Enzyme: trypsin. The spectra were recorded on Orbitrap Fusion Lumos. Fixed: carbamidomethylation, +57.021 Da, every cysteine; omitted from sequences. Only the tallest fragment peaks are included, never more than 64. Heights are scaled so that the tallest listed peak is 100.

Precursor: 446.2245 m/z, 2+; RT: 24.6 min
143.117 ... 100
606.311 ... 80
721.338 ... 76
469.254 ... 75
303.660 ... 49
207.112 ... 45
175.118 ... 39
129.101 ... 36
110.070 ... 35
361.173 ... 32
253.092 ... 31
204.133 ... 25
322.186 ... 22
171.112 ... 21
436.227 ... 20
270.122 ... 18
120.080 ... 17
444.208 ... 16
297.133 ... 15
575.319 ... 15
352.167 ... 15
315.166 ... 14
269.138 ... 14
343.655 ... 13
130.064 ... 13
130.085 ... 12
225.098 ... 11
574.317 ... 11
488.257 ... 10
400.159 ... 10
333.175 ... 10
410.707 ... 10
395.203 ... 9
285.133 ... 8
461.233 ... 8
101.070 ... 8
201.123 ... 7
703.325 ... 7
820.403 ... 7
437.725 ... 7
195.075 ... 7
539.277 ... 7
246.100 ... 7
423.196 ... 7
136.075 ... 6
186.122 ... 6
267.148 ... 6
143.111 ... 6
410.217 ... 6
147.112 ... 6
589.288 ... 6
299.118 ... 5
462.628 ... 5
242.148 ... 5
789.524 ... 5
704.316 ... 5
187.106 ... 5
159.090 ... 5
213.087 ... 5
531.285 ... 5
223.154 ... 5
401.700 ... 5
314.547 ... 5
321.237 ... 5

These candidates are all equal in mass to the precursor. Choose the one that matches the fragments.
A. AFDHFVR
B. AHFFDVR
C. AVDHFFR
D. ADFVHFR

AVDHFFR, choice C. How many b and y ions match? 3 for A, 3 for B, 11 for C and 4 for D.

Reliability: confident
Annotation:
110.070 → imm(H)
120.080 → imm(F)
143.117 → a2
171.112 → b2
175.118 → y1
225.098 → internal DH-CO
253.092 → internal DH
285.133 → internal HF
303.660 → y4²⁺
322.186 → y2
352.167 → y5-H2O²⁺
361.173 → y5²⁺
395.203 → a4
400.159 → internal DHF
401.700 → y6-H2O²⁺
410.707 → y6²⁺
423.196 → b4
469.254 → y3
589.288 → y4-NH3
606.311 → y4
703.325 → y5-H2O
704.316 → y5-NH3
721.338 → y5
820.403 → y6